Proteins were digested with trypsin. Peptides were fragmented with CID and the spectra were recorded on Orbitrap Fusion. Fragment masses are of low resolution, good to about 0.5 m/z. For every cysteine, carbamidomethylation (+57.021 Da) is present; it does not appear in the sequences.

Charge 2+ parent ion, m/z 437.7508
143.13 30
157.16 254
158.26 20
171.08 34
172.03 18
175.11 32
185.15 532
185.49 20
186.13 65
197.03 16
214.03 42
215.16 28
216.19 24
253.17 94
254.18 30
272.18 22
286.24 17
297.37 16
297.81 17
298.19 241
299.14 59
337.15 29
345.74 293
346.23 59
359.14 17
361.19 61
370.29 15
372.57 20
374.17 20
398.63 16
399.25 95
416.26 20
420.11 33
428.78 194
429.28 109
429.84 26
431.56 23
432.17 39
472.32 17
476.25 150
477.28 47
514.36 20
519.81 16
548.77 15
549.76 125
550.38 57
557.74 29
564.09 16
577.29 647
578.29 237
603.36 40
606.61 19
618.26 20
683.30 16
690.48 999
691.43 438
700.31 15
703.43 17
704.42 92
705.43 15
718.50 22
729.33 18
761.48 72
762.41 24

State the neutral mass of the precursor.
Applying (m/z − 1.00728) × 2 yields 873.487 Da.

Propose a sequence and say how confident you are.
* LAITDSVR - 0.99

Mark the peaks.
ion	m/z
y1	175.11
y3	361.19
y4	476.25
y5	577.29
y6	690.48
y6^2	345.74
y7	761.48
b2	185.15
b3	298.19
b4	399.25
b5	514.36
a2	157.16
precursor-H2O^2	428.78
y4 iso1	477.28
y5 iso1	578.29
y6 iso1	691.43
y7 iso1	762.41

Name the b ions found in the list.
b2, b3, b4 and b5.

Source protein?
Saccharopine dehydrogenase NADP binding domain-containing protein (AB1Y20_022617, A0AB34JK19), residues 159 to 166.

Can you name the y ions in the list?
y1, y3, y4, y5, y6 and y7.